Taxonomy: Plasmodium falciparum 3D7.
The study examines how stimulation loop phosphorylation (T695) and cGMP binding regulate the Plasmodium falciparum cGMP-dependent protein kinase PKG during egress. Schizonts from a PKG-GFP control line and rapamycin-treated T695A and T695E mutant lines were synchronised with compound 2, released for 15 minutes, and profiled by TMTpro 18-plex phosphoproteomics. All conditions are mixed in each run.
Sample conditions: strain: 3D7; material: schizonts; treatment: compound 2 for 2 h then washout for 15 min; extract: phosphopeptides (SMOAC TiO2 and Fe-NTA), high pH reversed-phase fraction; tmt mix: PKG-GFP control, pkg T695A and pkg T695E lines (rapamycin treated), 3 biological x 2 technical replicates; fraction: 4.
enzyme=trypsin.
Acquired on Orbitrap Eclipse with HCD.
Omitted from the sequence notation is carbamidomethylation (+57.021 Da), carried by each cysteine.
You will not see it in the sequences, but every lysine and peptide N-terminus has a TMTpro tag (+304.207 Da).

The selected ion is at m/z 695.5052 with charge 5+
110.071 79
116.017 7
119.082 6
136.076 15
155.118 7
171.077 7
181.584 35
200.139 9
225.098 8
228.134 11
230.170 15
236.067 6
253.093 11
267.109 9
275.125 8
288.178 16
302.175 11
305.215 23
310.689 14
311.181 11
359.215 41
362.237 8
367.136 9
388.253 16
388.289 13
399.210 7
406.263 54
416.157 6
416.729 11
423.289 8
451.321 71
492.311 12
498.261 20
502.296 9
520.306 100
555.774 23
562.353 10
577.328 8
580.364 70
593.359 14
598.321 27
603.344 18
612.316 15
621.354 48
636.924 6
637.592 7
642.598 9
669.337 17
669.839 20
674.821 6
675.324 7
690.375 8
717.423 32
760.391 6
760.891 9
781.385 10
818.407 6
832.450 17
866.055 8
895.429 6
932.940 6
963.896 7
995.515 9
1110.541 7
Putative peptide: TNTCNNNDHHNDDS[+79.9663]INLDYDHEK, secure, 99%
Theoretical neutral mass: 3472.4872 Da
Intensity explained: 74%
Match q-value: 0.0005
Protein match: RNA lariat debranching enzyme, putative (PF3D7_1340600, A0A5K1K8J0)
Location: 312-334
Taxon: Plasmodium falciparum
Precursor neutral mass: 3472.490 Da
Interpreted peaks: 520.306 [b2] | 110.071 [Imm-H] | 451.321 [y1] | 580.364 [y2] | 406.263 [b1] | 621.354 [b3] | 359.215 [y3^2] | 717.423 [y3] | 305.215 [whole tag] | 555.774 [y6^2] | 669.839 [y8^2 isotope] | 498.261 [y5^2] | 603.344 [b3-H2O] | 669.337 [y8^2] | 832.450 [y4] | 612.316 [y7^2] | 136.076 [Imm-Y] | 593.359 [a3] | 492.311 [a2] | 253.093 [internal DH] | 416.729 [y4^2] | 228.134 [internal IN] | 562.353 [y2-H2O] | 781.385 [b4] | 267.109 [internal HE] | 200.139 [internal IN-CO] | 760.891 [y10-H3PO4^2 isotope] | 995.515 [y5] | 502.296 [b2-H2O] | 367.136 [internal NDH] | 275.125 [internal HH] | 225.098 [internal DH-CO] | 1110.541 [y6] | 416.157 [internal YDH] | 895.429 [b5] | 760.391 [y10-H3PO4^2]